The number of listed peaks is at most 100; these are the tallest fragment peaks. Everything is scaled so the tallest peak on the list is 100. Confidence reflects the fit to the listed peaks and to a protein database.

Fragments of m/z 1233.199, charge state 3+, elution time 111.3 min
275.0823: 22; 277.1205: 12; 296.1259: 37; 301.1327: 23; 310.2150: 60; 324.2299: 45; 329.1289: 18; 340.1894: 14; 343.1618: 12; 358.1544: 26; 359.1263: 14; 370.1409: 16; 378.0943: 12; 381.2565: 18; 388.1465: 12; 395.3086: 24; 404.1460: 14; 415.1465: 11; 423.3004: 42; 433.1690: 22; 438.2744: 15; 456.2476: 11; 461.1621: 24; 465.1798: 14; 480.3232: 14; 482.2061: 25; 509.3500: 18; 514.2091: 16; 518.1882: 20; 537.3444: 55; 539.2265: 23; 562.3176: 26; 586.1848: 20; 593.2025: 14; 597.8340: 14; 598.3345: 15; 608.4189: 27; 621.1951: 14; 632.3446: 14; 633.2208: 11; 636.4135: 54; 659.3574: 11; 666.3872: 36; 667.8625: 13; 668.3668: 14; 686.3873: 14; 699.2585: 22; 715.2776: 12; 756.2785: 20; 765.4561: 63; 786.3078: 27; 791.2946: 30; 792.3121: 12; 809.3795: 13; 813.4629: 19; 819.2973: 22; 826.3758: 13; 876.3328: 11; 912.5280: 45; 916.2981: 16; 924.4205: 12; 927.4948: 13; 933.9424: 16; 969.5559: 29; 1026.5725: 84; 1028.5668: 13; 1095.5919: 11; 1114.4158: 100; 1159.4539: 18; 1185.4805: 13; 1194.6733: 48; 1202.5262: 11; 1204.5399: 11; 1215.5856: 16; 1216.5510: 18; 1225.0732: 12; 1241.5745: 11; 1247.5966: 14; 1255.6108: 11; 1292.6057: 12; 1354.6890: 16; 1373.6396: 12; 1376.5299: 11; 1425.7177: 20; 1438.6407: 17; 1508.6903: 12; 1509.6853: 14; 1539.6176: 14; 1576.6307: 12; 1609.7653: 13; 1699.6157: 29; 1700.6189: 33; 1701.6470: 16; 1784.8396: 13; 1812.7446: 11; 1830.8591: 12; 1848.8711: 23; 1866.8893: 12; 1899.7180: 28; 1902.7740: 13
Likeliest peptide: VPIIGGVEFGGPAC(cam)AGGC(cam)VSIC(cam)GHC(cam)APTC(cam)GC(cam)GWGGY
P(correct): 99%
PTMs: carbamidomethylation on C14, carbamidomethylation on C18, carbamidomethylation on C22, carbamidomethylation on C25, carbamidomethylation on C29 and carbamidomethylation on C31; Backbone bonds with an ion: 20 of 35; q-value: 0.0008; Source protein: Chorion class A (BmCho-17, A0A0K2S2X5); Species: Bombyx mori; Observed mass: 3696.575 Da
Fragment matches:
mz,ion
1114.4158,y10
1026.5725,b11
765.4561,b8
310.2150,b3
537.3444,b6
636.4135,b7
1194.6733,b13
912.5280,b9
324.2299,int. PII
423.3004,b4
296.1259,y3
1700.6189,y15 M+1
1699.6157,y15
969.5559,b10
1899.7180,y17
608.4189,a7
358.1544,int. GWGG
482.2061,y4
461.1621,int. GC(cam)GW
301.1327,int. GWG
539.2265,y5
699.2585,y6
275.0823,int. GGC(cam)
1425.7177,b15
756.2785,y7
329.1289,int. PAC(cam)
509.3500,a6
514.2091,int. PAC(cam)AGG
1354.6890,b14
438.2744,int. PIIGG
480.3232,b5
378.0943,int. C(cam)GC(cam)
343.1618,int. GGVE
1292.6057,b26^2
633.2208,int. PTC(cam)GC(cam)G

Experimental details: The sample was taken from Bombyx mori. The sample: material: whole animal; time: egg, freshly laid (white); stage: egg. Proteolysis was carried out with trypsin. Spectra were acquired by HCD fragmentation; the instrument was Orbitrap Exploris 480.